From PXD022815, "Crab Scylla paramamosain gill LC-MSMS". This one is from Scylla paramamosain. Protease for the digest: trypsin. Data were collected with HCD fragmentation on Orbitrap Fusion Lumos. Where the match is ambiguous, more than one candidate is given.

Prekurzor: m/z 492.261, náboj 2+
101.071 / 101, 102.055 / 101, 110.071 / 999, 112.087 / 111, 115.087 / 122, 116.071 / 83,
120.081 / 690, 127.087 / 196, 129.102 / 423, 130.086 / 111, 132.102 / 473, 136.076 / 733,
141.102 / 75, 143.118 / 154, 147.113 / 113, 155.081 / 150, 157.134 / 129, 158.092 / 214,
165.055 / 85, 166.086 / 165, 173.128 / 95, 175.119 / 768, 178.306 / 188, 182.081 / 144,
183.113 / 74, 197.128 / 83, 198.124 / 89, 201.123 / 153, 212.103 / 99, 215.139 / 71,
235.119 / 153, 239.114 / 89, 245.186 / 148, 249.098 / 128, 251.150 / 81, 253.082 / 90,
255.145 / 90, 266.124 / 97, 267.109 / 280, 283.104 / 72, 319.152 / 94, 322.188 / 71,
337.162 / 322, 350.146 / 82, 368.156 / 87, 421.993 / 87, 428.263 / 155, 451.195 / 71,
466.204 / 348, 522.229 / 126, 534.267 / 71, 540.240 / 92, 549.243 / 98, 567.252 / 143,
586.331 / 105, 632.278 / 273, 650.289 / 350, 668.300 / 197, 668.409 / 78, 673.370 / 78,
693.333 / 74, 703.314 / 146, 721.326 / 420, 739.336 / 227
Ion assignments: y1 +L = 132.102, y2 +L = 245.186, b3 +AQH = 337.162, b4 +E = 466.204, b5 +T = 567.252, b6 +T = 668.300, b7 +A = 739.336, b3-H2O = 319.152, b5-H2O = 549.243, b6-H2O = 650.289, b7-H2O = 721.326, internal HET-H2O = 350.146, internal HET = 368.156, immonium Q = 101.071, immonium E = 102.055, immonium H = 110.071
Peptide: AQHETTALL (very high, 99%)
PTMs: none
Matched intensity: 35%
Bonds covered: 6 of 8
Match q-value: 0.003
Protein match: Large ribosomal subunit protein eL33 (O3P69_017213, A0AAW0TVC5)
Protein positions: 40-48
Species: Scylla paramamosain
Measured neutral mass: 982.507 Da
Termini: one end was not made by the enzyme